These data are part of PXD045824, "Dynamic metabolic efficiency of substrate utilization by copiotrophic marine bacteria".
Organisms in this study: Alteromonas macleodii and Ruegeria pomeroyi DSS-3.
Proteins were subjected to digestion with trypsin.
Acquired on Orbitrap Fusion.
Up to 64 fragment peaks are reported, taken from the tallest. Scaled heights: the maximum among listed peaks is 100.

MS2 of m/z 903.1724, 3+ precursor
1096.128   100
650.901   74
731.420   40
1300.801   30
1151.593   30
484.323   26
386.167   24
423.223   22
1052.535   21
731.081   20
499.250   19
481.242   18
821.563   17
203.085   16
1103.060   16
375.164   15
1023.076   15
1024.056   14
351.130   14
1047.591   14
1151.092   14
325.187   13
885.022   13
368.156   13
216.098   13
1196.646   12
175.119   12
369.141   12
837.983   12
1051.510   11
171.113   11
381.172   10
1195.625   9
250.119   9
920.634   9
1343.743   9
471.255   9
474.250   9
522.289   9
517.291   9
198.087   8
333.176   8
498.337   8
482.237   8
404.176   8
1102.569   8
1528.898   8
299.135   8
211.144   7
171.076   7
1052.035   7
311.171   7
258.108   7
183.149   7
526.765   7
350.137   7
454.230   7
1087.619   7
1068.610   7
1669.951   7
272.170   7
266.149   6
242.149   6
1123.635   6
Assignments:
mz,ion
333.176,y3 +ADK
517.291,y5 +AL
1123.635,y11
1669.951,y16
885.022,y17(2+) +V
1047.591,y20(2+) +PLD
216.098,b2 +QS
404.176,b4 +TS
1096.128,b21(2+)
1087.619,y21-NH3(2+)
198.087,b2-H2O
299.135,b3-H2O
386.167,b4-H2O
499.250,b5-H2O
266.149,internal PPA
423.223,internal PPLD
522.289,internal PPLDV
Hits:
1. QSTSIPPLDVPRPPVPPALLDALADK (confidence 0.90)
Mods: none
Molecular formula: C123H203N31O37
Calculated mass: 2706.4956 Da
Error: -0.1 ppm
Matched intensity: 30%
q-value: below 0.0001
From protein: AAA+ ATPase domain-containing protein (SPOA0124, Q5LLA2)
Residues: 254-279
Stretches of unproven order: Q1-S2, T3-S4, I5-P6, P7-D9, P11-V15, P16-D21, A22-L23, A24-K26